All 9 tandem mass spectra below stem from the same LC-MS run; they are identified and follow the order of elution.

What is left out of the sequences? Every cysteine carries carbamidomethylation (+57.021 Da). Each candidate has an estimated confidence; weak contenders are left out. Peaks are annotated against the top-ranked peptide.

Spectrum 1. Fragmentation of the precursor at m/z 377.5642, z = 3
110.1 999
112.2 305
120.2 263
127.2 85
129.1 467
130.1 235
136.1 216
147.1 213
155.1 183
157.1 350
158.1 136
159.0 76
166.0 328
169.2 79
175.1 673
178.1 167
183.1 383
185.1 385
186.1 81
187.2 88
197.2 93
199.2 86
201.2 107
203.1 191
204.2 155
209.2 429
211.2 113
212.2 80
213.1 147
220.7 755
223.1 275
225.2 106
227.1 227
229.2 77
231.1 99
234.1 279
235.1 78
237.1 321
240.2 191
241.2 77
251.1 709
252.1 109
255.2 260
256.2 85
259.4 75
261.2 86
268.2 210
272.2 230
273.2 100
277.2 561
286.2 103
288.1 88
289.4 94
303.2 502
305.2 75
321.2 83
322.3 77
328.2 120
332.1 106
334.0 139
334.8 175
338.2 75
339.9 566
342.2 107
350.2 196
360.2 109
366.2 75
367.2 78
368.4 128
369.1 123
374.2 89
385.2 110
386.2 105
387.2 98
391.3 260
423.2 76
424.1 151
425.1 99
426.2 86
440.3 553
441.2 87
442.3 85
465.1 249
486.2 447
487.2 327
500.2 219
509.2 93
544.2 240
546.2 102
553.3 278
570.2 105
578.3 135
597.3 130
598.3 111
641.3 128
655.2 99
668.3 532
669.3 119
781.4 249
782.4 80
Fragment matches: 175.1 is y1; 303.2 is y2; 440.3 is y3; 220.7 is y3^2; 553.3 is y4; 277.2 is y4^2; 185.1 is y4^3; 668.3 is y5; 334.8 is y5^2; 781.4 is y6; 391.3 is y6^2; 509.2 is y8^2; 339.9 is y8^3; 251.1 is b2; 350.2 is b3; 578.3 is b5; 157.1 is y1-H2O; 286.2 is y2-NH3; 423.2 is y3-NH3; 332.1 is b3-H2O; 223.1 is a2 or b4-H2O^2; 110.1 is imm H; 441.2 is y3+i; 669.3 is y5+i; 782.4 is y6+i
Matches: {"LHVIDLHKR": "confident"}
Modified residues: none; Calculated monoisotopic mass: 1129.6720 Da; Share of listed intensity explained: 43%; Order taken from the database: none

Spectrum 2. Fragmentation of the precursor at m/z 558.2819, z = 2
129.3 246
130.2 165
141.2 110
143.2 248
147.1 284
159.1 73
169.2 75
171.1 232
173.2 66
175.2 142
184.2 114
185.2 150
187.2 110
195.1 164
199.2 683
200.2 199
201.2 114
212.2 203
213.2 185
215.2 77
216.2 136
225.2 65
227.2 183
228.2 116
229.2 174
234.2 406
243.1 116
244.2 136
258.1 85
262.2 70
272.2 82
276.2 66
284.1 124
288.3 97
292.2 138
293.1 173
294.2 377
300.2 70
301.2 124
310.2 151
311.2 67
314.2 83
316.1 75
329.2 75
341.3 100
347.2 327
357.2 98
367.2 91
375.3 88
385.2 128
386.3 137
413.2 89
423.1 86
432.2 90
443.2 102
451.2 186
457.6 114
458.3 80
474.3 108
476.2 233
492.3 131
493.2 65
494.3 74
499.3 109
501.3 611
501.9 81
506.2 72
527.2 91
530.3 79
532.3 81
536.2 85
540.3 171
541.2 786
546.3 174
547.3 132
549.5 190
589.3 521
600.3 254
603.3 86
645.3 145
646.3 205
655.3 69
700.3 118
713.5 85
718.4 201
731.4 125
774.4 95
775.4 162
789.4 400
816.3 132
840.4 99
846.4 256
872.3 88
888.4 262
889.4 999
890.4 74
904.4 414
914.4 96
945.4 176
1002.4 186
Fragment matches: 147.1 is y1; 234.2 is y2; 347.2 is y3; 476.2 is y4; 589.3 is y5; 718.4 is y6; 789.4 is y7; 904.4 is y8; 501.3 is y9^2; 212.2 is b2; 527.2 is b5; 329.2 is y3-H2O; 458.3 is y4-H2O; 700.3 is y6-H2O; 195.1 is b2-NH3; 310.2 is b3-NH3; 184.2 is a2; 549.5 is precursor-H2O^2
Matches: {"NPDAELELSK": "confident"}
Modified residues: none; Calculated monoisotopic mass: 1114.5506 Da; Share of listed intensity explained: 27%; Protein match: Virion structural protein (SPN3US_0141, G5DEN4); Position in protein: 20-29; Order taken from the database: none

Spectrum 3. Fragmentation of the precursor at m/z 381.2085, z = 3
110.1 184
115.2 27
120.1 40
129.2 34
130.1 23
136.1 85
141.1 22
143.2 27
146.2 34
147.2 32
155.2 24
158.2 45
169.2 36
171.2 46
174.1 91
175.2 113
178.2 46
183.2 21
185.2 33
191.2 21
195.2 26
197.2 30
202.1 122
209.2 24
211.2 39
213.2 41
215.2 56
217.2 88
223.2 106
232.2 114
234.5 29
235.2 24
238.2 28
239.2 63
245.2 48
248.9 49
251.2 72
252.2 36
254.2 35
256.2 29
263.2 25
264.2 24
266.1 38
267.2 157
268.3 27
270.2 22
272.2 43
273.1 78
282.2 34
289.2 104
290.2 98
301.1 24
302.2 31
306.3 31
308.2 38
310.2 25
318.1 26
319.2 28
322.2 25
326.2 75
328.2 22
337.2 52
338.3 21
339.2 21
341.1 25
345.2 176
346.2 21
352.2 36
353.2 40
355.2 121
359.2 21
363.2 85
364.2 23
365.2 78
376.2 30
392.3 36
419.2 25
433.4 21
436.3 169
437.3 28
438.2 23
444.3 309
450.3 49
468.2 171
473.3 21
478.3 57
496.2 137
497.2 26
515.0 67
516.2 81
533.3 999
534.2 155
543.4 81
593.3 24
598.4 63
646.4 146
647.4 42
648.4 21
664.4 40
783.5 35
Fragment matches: 175.2 is y1; 232.2 is y2; 289.2 is y3; 436.3 is y4; 533.3 is y5; 267.2 is y5^2; 646.4 is y6; 783.5 is y7; 171.2 is b2; 359.2 is b4; 496.2 is b5; 143.2 is a2; 110.1 is imm H; 120.1 is imm F; 437.3 is y4+i; 497.2 is b5+i; 534.2 is y5+i; 647.4 is y6+i
Matches: {"LGSTHIPFGGR": "confident"}
Modified residues: none; Calculated monoisotopic mass: 1140.6040 Da; Share of listed intensity explained: 39%; Protein match: Putative DNA-directed RNA polymerase beta subunit 1 (SPN3US_0023, G5DEB6); Position in protein: 326-336; Order taken from the database: L1-G2, S3-T4

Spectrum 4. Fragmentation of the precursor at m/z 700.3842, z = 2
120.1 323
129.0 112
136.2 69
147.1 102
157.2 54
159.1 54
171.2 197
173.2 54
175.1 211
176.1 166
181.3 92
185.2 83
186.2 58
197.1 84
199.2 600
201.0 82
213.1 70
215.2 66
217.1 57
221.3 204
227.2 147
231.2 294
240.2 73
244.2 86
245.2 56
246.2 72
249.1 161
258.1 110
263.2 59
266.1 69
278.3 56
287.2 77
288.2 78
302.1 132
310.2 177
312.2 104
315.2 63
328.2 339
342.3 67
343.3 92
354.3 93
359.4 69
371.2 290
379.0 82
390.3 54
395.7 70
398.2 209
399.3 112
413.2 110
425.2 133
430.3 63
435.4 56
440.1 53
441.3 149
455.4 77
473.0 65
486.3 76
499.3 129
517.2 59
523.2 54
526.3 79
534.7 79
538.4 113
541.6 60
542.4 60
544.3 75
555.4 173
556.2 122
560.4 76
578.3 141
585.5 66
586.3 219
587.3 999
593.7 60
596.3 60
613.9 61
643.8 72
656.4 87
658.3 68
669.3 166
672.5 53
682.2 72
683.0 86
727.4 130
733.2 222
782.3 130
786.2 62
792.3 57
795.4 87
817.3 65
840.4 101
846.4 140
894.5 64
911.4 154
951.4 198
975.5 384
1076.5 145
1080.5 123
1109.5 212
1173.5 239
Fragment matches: 175.1 is y1; 371.2 is y3; 499.3 is y5; 586.3 is y6; 733.2 is y7; 846.4 is y8; 975.5 is y9; 1076.5 is y10; 1173.5 is y11; 587.3 is y11^2; 643.8 is y12^2; 227.2 is b2; 425.2 is b4; 157.2 is y1-H2O; 199.2 is a2; 526.3 is a5
Matches: {"LLPTEIM(+15.99)SGAPVR": "confident"}
Modified residues: oxidation on M7; Calculated monoisotopic mass: 1398.7541 Da; Share of listed intensity explained: 32%; Order taken from the database: G9-A10, P11-V12

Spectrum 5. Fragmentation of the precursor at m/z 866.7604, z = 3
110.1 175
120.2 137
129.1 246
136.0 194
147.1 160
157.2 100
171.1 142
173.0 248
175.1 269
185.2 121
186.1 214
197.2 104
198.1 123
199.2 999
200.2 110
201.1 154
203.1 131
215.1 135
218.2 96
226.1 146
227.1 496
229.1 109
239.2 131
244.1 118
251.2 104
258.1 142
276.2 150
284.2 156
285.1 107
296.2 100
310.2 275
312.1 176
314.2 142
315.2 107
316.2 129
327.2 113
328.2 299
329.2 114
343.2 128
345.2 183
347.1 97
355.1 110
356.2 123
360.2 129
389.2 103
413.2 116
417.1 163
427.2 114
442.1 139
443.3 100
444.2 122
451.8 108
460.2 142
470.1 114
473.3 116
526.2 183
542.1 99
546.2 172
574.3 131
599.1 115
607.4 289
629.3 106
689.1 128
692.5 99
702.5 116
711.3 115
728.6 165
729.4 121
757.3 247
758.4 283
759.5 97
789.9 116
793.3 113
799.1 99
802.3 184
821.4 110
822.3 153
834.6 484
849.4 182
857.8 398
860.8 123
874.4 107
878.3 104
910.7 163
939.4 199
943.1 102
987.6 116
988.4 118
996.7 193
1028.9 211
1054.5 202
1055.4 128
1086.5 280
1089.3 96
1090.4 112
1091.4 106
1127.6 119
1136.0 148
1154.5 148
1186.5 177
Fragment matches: 175.1 is y1; 360.2 is y3; 473.3 is y4; 574.3 is y5; 711.3 is y6; 874.4 is y7; 793.3 is y13^2; 943.1 is y16^2; 1028.9 is y18^2; 1086.5 is y19^2; 1136.0 is y20^2; 1186.5 is y21^2; 227.1 is b2; 328.2 is b3; 427.2 is b4; 310.2 is b3-H2O; 199.2 is a2; 110.1 is imm H; 136.0 is imm Y
Matches: {"IITVDGDEIGEHQGLM(+15.99)YHTLGQR": "confident"}
Modified residues: oxidation on M16; Calculated monoisotopic mass: 2597.2544 Da; Share of listed intensity explained: 27%; Order taken from the database: G6-D7, E8-G10, E11-M16, G21-Q22

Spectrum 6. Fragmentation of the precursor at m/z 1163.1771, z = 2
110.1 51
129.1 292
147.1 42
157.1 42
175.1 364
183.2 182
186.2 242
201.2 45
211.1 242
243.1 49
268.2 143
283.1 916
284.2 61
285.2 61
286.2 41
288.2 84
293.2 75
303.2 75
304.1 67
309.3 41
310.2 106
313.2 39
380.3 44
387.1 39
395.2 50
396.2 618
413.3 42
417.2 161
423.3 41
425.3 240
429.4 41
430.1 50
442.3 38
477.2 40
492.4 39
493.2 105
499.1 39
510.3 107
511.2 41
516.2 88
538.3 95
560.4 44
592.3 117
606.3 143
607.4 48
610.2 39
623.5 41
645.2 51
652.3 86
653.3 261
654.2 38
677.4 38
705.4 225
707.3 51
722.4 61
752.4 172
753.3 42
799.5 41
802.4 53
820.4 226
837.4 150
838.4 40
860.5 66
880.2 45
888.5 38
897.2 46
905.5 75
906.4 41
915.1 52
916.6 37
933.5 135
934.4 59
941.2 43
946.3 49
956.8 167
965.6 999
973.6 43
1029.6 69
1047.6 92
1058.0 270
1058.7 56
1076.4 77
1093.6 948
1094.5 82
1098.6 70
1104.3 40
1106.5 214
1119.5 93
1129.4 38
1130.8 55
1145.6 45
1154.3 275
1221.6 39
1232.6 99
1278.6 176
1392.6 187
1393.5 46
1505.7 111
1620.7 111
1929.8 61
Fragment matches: 175.1 is y1; 304.1 is y2; 417.2 is y3; 516.2 is y4; 653.3 is y5; 752.4 is y6; 1093.6 is y9; 1221.6 is y10; 1278.6 is y11; 1392.6 is y12; 1505.7 is y13; 1620.7 is y14; 860.5 is y15^2; 965.6 is y17^2; 1058.0 is y19^2; 1106.5 is y20^2; 211.1 is b2; 268.2 is b3; 396.2 is b4; 493.2 is b5; 606.3 is b6; 705.4 is b7; 820.4 is b8; 933.5 is b9; 1047.6 is b10; 1232.6 is b12; 837.4 is b16^2; 157.1 is y1-H2O; 916.6 is b9-NH3; 183.2 is a2; 677.4 is a7; 905.5 is a9; 1154.3 is precursor-H2O^2; 110.1 is imm H; 607.4 is b6+i; 654.2 is y5+i; 934.4 is b9+i; 1094.5 is y9+i; 1393.5 is y12+i
Matches: {"LPGKPLVDINGKPMIVHVLER": "confident"}
Modified residues: none; Calculated monoisotopic mass: 2324.3402 Da; Share of listed intensity explained: 60%; Order taken from the database: P13-I15

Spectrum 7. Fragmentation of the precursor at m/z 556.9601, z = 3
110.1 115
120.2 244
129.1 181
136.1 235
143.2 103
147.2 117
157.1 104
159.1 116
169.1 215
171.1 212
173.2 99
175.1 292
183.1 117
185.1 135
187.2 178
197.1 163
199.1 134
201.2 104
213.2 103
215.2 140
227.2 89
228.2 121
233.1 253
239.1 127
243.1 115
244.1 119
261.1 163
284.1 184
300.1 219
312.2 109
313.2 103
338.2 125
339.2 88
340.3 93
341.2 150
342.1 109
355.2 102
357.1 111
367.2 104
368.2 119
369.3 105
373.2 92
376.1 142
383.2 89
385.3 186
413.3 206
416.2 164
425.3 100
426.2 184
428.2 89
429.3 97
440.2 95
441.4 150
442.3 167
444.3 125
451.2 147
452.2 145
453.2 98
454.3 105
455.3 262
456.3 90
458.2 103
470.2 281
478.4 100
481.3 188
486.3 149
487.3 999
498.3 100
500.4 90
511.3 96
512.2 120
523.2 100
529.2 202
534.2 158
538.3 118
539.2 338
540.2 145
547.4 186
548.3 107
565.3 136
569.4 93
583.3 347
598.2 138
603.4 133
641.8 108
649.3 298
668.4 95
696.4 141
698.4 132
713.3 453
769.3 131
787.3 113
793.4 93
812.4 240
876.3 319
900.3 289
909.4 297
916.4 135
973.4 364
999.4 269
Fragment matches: 175.1 is y1; 338.2 is y2; 451.2 is y3; 598.2 is y4; 713.3 is y5; 876.3 is y6; 973.4 is y7; 487.3 is y7^2; 171.1 is b2; 284.1 is b3; 413.3 is b4; 583.3 is b6; 696.4 is b7; 793.4 is b8; 157.1 is y1-H2O; 565.3 is b6-H2O; 136.1 is imm Y
Matches: {"IGLELGLPYDM(+15.99)LYR": "confident"}
Modified residues: oxidation on M11; Calculated monoisotopic mass: 1667.8593 Da; Share of listed intensity explained: 27%; Order taken from the database: I1-G2, L5-G6

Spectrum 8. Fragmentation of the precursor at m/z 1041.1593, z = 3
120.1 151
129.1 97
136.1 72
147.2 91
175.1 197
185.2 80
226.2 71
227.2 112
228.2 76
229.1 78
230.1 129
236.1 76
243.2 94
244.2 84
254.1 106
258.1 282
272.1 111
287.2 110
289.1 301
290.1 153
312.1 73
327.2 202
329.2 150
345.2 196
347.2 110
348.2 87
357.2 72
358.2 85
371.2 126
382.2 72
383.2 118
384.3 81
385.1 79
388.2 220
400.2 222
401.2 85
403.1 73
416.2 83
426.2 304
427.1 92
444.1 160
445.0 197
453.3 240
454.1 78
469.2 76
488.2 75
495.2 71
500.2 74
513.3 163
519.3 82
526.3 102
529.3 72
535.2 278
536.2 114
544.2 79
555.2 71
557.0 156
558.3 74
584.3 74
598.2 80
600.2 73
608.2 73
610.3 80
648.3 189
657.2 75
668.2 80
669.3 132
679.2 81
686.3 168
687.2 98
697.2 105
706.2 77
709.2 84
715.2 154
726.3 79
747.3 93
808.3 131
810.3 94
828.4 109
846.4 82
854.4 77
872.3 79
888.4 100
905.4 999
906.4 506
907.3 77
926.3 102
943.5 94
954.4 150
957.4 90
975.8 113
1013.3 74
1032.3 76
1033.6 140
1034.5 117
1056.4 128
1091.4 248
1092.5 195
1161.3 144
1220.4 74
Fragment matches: 175.1 is y1; 289.1 is y2; 388.2 is y3; 535.2 is y4; 648.3 is y5; 808.3 is y6; 905.4 is y7; 453.3 is y7^2; 1034.5 is y8; 1091.4 is y9; 1220.4 is y10; 1033.6 is y17^2; 329.2 is b3; 400.2 is b4; 513.3 is b5; 600.2 is b6; 715.2 is b7; 828.4 is b8; 957.4 is b9; 1056.4 is b10; 312.1 is b3-NH3; 382.2 is b4-H2O; 495.2 is b5-H2O; 120.1 is imm F; 401.2 is b4+i; 536.2 is y4+i; 906.4 is y7+i; 1092.5 is y9+i
Matches: {"LSQALSDIEVPCSVLECEGEPCLFVNR": "confident"}
Modified residues: only the fixed ones; Calculated monoisotopic mass: 3120.4566 Da; Share of listed intensity explained: 42%; Order taken from the database: L1-Q3, P11-C17

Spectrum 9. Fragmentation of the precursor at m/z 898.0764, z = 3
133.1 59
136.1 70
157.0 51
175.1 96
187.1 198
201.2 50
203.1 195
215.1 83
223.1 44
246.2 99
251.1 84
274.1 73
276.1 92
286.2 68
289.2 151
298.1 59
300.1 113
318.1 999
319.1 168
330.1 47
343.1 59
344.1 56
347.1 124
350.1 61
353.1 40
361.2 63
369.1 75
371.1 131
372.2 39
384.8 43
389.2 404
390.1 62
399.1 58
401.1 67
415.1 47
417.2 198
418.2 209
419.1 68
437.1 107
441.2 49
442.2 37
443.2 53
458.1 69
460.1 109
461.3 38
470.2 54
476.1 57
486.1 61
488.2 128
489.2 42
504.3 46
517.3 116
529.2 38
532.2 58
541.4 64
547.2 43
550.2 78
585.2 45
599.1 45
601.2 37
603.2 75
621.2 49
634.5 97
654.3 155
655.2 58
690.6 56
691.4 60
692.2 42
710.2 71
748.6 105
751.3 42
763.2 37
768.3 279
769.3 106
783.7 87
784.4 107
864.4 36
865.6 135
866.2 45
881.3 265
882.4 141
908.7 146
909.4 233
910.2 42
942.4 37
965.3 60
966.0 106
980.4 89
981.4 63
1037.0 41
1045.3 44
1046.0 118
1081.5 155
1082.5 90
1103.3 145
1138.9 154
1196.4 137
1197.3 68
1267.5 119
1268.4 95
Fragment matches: 175.1 is y1; 289.2 is y3; 418.2 is y4; 517.3 is y5; 654.3 is y6; 768.3 is y7; 881.3 is y8; 441.2 is y8^2; 980.4 is y9; 1081.5 is y10; 634.5 is y12^2; 784.4 is y15^2; 865.6 is y16^2; 909.4 is y17^2; 1103.3 is y20^2; 1138.9 is y21^2; 203.1 is b2; 318.1 is b3; 417.2 is b4; 488.2 is b5; 603.2 is b6; 763.2 is b7; 215.1 is y2-NH3; 401.1 is y4-NH3; 751.3 is y7-NH3; 864.4 is y8-NH3; 300.1 is b3-H2O; 399.1 is b4-H2O; 470.2 is b5-H2O; 585.2 is b6-H2O; 389.2 is a4; 460.1 is a5; 748.6 is y14^2 or b14^2; 136.1 is imm Y; 419.1 is y4+i; 489.2 is b5+i; 655.2 is y6+i; 769.3 is y7+i; 882.4 is y8+i; 981.4 is y9+i; 1082.5 is y10+i
Matches: {"SDDVADCLSYADIADTVINHVEGGR": "confident"}
Modified residues: only the fixed ones; Calculated monoisotopic mass: 2691.2082 Da; Share of listed intensity explained: 58%; Order taken from the database: S1-D2, A11-I13, A14-D15

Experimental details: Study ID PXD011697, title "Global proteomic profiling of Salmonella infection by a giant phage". The biological source of the sample is Salmonella phage SPN3US. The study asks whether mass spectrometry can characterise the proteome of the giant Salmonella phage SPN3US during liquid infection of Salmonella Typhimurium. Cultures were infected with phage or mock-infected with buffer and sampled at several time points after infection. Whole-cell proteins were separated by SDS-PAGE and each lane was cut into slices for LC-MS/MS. Sample details: material: cells; medium: M9CA medium with glucose. Protease: trypsin. The experiment used Orbitrap Fusion Lumos as its mass spectrometer. Fragment m/z values are accurate only to about 0.5.